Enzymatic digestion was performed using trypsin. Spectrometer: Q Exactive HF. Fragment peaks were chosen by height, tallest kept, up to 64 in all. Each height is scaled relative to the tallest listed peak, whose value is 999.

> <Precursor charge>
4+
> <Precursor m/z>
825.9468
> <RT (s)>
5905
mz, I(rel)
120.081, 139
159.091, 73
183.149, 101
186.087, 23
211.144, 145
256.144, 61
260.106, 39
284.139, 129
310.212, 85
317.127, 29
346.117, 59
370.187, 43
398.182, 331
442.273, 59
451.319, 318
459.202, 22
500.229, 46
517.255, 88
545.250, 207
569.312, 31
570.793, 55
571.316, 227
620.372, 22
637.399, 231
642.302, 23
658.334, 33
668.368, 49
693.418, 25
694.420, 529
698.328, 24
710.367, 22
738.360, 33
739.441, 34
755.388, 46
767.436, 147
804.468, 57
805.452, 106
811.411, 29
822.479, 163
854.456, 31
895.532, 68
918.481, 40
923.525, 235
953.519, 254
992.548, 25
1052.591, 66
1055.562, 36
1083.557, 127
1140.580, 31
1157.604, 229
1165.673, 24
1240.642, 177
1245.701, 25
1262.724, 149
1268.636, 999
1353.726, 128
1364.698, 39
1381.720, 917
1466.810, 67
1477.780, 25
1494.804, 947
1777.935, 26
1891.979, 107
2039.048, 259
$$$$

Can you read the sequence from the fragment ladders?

Precursor neutral mass is 3299.758 Da (m/z 825.9468, charge state 4+).

y ladder, starting at 19.018 for water plus a proton, read from the C-terminus:
y1 451.319: +432.301 = K(+304.21)
y2 637.399: +186.080 = W
y3 694.420: +57.021 = G
y4 822.479: +128.059 = Q
y5 953.519: +131.040 = M
y6 1052.591: +99.072 = V
y7 1165.673: +113.082 = L/I
y8 1262.724: +97.051 = P
From the end of the y ladder to the whole peptide (MH+): 2038.04 = a gap, not read here

b series, read from the N-terminus, starting from a proton (1.007):
b1 442.273: +441.266 = H with the terminal +304.21
b2 571.316: +129.043 = E
b3 668.368: +97.052 = P
b4 767.436: +99.068 = V
b ion 923.525: +156.089 = a gap, perhaps R, or G + V
b ion 1083.557: +160.032 = C(+57.02)
b ion 1140.580: +57.023 = G
b ion 1268.636: +128.056 = Q
b ion 1381.720: +113.084 = L/I
b ion 1494.804: +113.084 = L/I
b ion 1777.935: +283.131 = a gap, perhaps P + W
b ion 1891.979: +114.044 = N
b ion 2039.048: +147.069 = F

Combined: [TMTpro]-HEPV[156.089]C[Carbamidomethyl]GQLL[283.131]NFPLVMQGWK[TMTpro]. These steps give only the mass of each gap. Mass does not tell L from I, so L stands for either.

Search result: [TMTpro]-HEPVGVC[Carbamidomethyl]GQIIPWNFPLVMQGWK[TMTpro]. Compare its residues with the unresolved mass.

156.089 Da is GV, whose residues add up to 156.090.
283.131 Da is PW, whose residues add up to 283.132.
Calculated mass 3299.760 Da; observed 3299.758 Da.

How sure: 99%
Labelled peaks: 120.081 imm F; 159.091 imm W; 183.149 int(IP-CO); 186.087 int(GQ); 211.144 int(IP); 256.144 int(PW-CO); 260.106 int(VC[Carbamidomethyl]); 284.139 int(PW); 310.212 int(PLV); 317.127 int(GVC[Carbamidomethyl]); 346.117 int(C[Carbamidomethyl]GQ); 398.182 int(PWN); 442.273 b1; 451.319 y1; 459.202 int(C[Carbamidomethyl]GQI); 545.250 int(PWNF); 569.312 int(PLVMQ); 570.793 b8 2+; 571.316 b2; 620.372 y2-NH3; 637.399 y2; 642.302 int(PWNFP); 668.368 b3; 694.420 y3; 739.441 a4; 755.388 int(PWNFPL); 767.436 b4; 804.468 y4-H2O; 805.452 y4-NH3; 822.479 y4; 895.532 a6; 923.525 b6; 953.519 y5; 1052.591 y6; 1055.562 a7; 1083.557 b7; 1140.580 b8; 1165.673 y7; 1240.642 a9; 1245.701 y8-NH3; 1262.724 y8; 1268.636 b9; 1353.726 a10; 1364.698 b10-NH3; 1381.720 b10; 1466.810 a11; 1477.780 b11-NH3; 1494.804 b11; 1777.935 b13; 1891.979 b14; 2039.048 b15